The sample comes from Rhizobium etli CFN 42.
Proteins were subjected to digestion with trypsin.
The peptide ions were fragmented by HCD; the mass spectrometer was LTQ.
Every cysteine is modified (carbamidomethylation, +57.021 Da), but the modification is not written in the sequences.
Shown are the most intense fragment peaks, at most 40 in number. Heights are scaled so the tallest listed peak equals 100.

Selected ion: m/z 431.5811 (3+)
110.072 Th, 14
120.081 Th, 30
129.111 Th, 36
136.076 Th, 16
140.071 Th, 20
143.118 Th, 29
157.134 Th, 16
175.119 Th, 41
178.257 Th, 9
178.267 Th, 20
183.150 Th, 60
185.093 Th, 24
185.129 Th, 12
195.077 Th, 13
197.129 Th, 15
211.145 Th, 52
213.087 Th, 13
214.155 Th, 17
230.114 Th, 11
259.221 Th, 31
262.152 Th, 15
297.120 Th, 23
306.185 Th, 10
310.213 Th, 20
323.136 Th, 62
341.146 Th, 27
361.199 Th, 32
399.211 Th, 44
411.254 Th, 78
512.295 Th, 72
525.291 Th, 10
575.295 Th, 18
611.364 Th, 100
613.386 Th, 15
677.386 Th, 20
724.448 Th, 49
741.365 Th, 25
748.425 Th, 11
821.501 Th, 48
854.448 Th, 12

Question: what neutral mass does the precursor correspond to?
1291.721 Da, i.e. (m/z − 1.00728) × 3.

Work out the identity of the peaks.
110.072 imm(H)
175.119 y1
183.150 LP-CO internal
211.145 LP internal
213.087 b2-H2O
230.114 TQ internal
262.152 y2
306.185 y5^2
310.213 PLV internal
341.146 b3-H2O
399.211 y3
411.254 y7^2
512.295 y4
611.364 y5
724.448 y6
821.501 y7

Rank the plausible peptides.
ETQLPLVIHSR (99%)

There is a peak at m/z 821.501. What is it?
m/z 821.501 is due to y7, that is, the last 7 residues (PLVIHSR), charge 1+.

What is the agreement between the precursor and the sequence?
By calculation the m/z is 431.5822, which means an error of -2.6 ppm.

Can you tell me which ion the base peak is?
The peak at m/z 611.364 is the ion y5, which here means the last 5 residues (VIHSR), charge 1+.